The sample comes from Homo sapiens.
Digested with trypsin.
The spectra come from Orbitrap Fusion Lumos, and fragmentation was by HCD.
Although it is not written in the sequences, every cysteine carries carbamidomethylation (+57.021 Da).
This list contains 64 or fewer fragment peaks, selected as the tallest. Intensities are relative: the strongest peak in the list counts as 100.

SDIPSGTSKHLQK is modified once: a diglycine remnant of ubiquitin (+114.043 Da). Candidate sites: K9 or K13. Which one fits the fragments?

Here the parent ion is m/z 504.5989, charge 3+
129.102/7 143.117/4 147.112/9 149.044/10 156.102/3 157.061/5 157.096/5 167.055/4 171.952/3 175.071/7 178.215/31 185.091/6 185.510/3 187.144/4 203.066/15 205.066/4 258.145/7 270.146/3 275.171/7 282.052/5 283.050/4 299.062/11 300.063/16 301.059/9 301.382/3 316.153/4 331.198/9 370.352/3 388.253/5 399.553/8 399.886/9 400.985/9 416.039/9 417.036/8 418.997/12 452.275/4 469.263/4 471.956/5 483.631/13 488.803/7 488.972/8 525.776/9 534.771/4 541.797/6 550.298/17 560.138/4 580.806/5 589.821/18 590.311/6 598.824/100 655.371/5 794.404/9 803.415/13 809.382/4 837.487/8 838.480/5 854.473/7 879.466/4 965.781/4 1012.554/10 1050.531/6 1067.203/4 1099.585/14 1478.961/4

Modified at K9: SDIPSGTSK[GG]HLQK. What is seen for y1+ at 147.112, y2+ at 275.171 and y3+ at 388.253 fits K9 and does not fit K13.

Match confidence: 0.99
Labelled peaks:
y1+: 147.112
y2+: 275.171
y3+: 388.253
y6+: 854.473
y8+: 1012.554
y9+: 1099.585
y9++: 550.298
y10++: 598.824
y10+++: 399.553
y11++: 655.371
b2+: 203.066
b3+: 316.153
y1-H2O+: 129.102
y2-NH3+: 258.145
y7-H2O++: 469.263
y10-H2O++: 589.821
y10-NH3++: 590.311
a2+: 175.071
internal PS-CO: 157.096
internal PS: 185.091
y10+++ 13C: 399.886